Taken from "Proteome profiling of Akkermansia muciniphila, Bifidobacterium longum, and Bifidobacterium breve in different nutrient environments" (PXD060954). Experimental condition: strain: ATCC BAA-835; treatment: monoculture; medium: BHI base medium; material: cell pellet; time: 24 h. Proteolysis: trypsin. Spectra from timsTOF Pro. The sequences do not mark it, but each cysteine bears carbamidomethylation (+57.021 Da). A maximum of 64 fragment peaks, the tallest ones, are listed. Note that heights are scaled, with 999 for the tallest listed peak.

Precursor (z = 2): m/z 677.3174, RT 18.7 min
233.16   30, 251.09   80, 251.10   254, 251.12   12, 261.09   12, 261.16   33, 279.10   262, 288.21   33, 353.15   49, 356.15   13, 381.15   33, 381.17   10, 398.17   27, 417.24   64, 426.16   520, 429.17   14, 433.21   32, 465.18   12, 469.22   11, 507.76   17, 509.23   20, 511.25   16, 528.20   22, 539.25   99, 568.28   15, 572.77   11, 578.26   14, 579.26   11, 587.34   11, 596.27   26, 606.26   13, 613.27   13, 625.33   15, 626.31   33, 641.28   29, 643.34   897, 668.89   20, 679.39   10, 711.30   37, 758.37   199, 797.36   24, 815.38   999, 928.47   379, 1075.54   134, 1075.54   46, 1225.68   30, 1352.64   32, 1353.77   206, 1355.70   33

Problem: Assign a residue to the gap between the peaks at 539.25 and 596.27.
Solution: Between the peaks lies a gap of 57.02, matching glycine (G), for which the residue mass is 57.02.

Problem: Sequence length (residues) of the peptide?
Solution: The peptide is 11 residues long.

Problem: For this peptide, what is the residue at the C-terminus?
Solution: Arginine (R).

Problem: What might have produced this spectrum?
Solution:
- DYFLGDPEEIR, near certain, 99%

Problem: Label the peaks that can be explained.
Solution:
233.16,int. FL-28
251.10,a(2)
261.09,b(2)-18
261.16,int. FL
279.10,b(2)
398.17,a(3)
417.24,y(3)
426.16,b(3)
433.21,int. FLGD
511.25,a(4)
539.25,b(4)
568.28,a(5)
578.26,b(5)-18
596.27,b(5)
625.33,y(5)-18
626.31,y(5)-17
643.34,y(5)
711.30,b(6)
758.37,y(6)
815.38,y(7)
928.47,y(8)
1075.54,y(9)